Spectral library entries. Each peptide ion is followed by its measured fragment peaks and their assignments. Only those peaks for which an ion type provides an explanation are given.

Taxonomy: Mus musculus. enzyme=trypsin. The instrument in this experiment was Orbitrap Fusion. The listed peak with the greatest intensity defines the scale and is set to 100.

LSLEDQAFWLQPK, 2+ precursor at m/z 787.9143
147.113 31 y1
159.092 12 immonium W
173.128 29 a2
183.113 8 b2-H2O
201.124 40 b2
215.139 14 internal-LE-CO
216.099 6 internal-DQ-CO
226.119 6 internal-QP
226.155 10 y2-H2O
243.135 20 internal-LE
244.093 10 internal-DQ
244.166 100 y2
296.198 36 b3-H2O
312.154 6 internal-SLE-H2O
314.208 6 b3
315.131 8 internal-DQA
330.167 11 internal-SLE
334.156 10 internal-FW
354.215 20 y3-H2O
355.200 28 y3-NH3
358.162 12 internal-LED
372.226 31 y3
405.193 9 internal-AFW
428.231 8 internal-WLQ
443.251 10 b4
445.194 9 internal-SLED
447.241 6 internal-FWL
485.310 27 y4
518.272 6 internal-AFWL
558.274 6 b5
575.300 9 internal-FWLQ
668.330 6 b6-H2O
671.391 50 y5
739.363 8 b7-H2O
757.376 12 b7
778.909 15 p-H2O²⁺
818.459 58 y6
886.440 8 b8-H2O
889.494 59 y7
904.447 6 b8
1000.530 18 y8-NH3
1017.555 29 y8
1090.531 9 b9
1115.554 10 y9-NH3
1132.584 72 y9
1244.616 9 y10-NH3
1261.626 51 y10
1374.719 13 y11
1461.738 11 y12
Confidence: 0.99